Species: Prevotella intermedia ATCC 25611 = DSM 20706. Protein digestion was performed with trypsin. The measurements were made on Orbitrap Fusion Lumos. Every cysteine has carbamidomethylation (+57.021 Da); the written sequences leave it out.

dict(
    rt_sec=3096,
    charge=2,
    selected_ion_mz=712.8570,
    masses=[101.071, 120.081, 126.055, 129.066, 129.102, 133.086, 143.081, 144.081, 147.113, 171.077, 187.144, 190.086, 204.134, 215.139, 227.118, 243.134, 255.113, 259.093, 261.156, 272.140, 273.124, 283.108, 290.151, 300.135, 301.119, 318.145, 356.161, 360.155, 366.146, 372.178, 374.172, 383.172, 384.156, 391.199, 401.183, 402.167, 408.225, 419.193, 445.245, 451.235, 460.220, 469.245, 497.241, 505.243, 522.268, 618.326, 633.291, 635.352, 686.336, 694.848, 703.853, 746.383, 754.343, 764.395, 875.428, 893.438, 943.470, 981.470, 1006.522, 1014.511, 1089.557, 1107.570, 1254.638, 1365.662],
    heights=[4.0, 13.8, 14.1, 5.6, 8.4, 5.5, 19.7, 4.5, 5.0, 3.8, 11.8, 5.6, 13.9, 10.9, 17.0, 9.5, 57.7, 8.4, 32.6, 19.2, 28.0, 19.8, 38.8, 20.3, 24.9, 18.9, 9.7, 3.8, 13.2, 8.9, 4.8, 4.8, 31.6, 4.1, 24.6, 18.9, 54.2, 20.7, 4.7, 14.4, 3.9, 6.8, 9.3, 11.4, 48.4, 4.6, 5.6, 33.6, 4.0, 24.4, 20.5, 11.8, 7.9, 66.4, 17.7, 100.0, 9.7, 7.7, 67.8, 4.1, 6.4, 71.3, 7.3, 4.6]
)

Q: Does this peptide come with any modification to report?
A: Yes, modified as follows: acetylation on the N-terminus.

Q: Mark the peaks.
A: 147.113: y1, 204.134: y2, 261.156: y3, 408.225: y4, 522.268: y5, 635.352: y6, 764.395: y7, 893.438: y8, 1006.522: y9, 1107.570: y10, 1254.638: y11, 171.077: b1, 318.145: b2, 419.193: b3, 129.102: y1-H2O, 505.243: y5-NH3, 618.326: y6-NH3, 746.383: y7-H2O, 875.428: y8-H2O, 1089.557: y10-H2O, 300.135: b2-H2O, 301.119: b2-NH3, 401.183: b3-H2O, 402.167: b3-NH3, 143.081: a1, 290.151: a2, 391.199: a3, 703.853: parent-H2O(2+), 187.144: internal TL-CO, 215.139: internal TL, 243.134: internal LE, 259.093: internal EE, 372.178: internal LEE, 101.071: imm Q, 120.081: imm F

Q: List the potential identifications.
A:
#1 [Acetyl]-QFTLEELNFGGK | 85%

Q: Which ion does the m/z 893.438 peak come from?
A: Ion y8 is the peak at m/z 893.438: the last 8 residues (EELNFGGK), charge 1+.

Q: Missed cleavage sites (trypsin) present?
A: It has none.

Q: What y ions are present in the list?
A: y1, y2, y3, y4, y5, y6, y7, y8, y9, y10 and y11.

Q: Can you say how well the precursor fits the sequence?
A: The calculated value is m/z 712.8564, and the resulting error is +0.8 ppm.